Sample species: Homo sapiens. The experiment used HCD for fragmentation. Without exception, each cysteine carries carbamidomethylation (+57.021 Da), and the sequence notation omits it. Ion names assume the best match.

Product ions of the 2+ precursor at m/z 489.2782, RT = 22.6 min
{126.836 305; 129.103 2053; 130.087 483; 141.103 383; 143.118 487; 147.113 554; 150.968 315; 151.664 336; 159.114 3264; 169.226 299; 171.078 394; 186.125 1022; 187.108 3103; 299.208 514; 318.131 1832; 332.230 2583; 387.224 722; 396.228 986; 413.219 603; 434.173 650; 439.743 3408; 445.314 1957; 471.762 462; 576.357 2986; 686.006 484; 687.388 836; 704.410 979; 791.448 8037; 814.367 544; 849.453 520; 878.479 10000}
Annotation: y1 = 147.11, y3 = 332.23, y4 = 445.31, y5 = 576.36, y6 = 704.41, y7 = 791.45, y7²⁺ = 396.23, y8 = 878.48, y8²⁺ = 439.74, b2 = 187.11, y1-H2O = 129.10, y1-NH3 = 130.09, y6-NH3 = 687.39, y7-H2O²⁺ = 387.22, a2 = 159.11, internal GK = 186.13, internal IGK = 299.21, internal SSQM = 434.17
Matches: {"VSSQMIGKK": "99%"}
Modified residues: none; Mass error: +4.4 ppm; Intensity explained: 86%; Organism: Homo sapiens; Observed mass: 976.542 Da; Order not shown by the fragments: G7-K8